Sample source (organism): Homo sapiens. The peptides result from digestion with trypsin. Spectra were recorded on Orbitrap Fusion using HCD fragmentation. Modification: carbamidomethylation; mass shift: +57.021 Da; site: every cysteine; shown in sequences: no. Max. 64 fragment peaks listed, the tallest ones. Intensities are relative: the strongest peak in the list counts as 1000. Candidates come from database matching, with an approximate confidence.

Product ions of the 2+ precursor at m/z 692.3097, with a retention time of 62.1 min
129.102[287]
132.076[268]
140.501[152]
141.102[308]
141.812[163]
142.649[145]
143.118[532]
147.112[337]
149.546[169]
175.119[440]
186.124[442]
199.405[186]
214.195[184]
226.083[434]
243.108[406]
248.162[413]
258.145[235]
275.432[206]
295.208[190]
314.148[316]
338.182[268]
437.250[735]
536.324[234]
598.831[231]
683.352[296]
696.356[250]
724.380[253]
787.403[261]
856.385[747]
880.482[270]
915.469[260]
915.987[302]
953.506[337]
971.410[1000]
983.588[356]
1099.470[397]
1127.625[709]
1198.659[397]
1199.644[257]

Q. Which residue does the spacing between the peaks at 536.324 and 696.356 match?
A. Gap: 160.032 | Match: cysteine (C) with carbamidomethylation | Residue mass: 160.031

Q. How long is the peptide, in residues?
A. Peptide length = 11 residues.

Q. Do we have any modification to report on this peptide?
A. No modifications to list.

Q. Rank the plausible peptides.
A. GLNQDCCVVYR
Confidence in the match: very high
Close rivals: none close

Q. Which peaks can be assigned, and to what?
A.
143.118 a2
175.119 y1
338.182 y2
437.250 y3
536.324 y4
696.356 y5
856.385 y6
971.410 y7
1099.470 y8

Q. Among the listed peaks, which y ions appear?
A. y1, y2, y3, y4, y5, y6, y7 and y8.

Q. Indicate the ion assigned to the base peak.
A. What appears at m/z 971.410 is y7, namely the last 7 residues (DCCVVYR), charge 1+.